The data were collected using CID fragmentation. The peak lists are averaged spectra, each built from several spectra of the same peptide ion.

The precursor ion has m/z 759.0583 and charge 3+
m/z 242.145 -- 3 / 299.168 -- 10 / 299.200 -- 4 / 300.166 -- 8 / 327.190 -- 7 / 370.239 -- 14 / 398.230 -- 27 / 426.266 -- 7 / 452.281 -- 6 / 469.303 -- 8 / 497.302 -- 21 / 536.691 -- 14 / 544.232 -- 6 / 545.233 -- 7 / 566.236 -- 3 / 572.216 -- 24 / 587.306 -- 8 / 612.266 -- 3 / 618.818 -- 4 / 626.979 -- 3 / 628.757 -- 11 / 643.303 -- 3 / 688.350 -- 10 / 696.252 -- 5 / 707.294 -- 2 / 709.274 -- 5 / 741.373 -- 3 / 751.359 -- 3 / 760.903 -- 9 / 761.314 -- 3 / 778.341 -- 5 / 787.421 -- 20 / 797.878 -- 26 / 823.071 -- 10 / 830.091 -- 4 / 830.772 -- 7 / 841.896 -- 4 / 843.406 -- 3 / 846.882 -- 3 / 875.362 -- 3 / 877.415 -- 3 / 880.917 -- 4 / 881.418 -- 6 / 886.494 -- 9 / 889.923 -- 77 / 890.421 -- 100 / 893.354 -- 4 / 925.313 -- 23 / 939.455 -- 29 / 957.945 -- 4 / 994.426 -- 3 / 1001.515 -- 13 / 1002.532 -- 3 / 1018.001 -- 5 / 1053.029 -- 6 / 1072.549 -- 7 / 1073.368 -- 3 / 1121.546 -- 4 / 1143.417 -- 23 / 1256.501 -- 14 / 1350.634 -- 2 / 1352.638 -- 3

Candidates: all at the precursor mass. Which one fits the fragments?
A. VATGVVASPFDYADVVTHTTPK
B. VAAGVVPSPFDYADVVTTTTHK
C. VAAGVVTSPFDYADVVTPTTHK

B, VAAGVVPSPFDYADVVTTTTHK. b and y ions with a match: 2 for A, 15 for B and 7 for C.

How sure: 0.99
Matched peaks: y5 587.306, y6 688.350, y7 787.421, y8 886.494, y9 1001.515, y10 1072.549, y12 1350.634, y14(2+) 797.878, y16(2+) 889.923, y17(2+) 939.455, y20(2+) 1053.029, b3 242.145, b4 299.168, b5 398.230, b6 497.302, y16-18(2+) 880.917, y16-17(2+) 881.418, a5 370.239, a6 469.303, int. PSPFD 544.232, int. PSPFDY 707.294, int. PFDYAD 709.274, y16(2+) iso1 890.421, y9 iso1 1002.532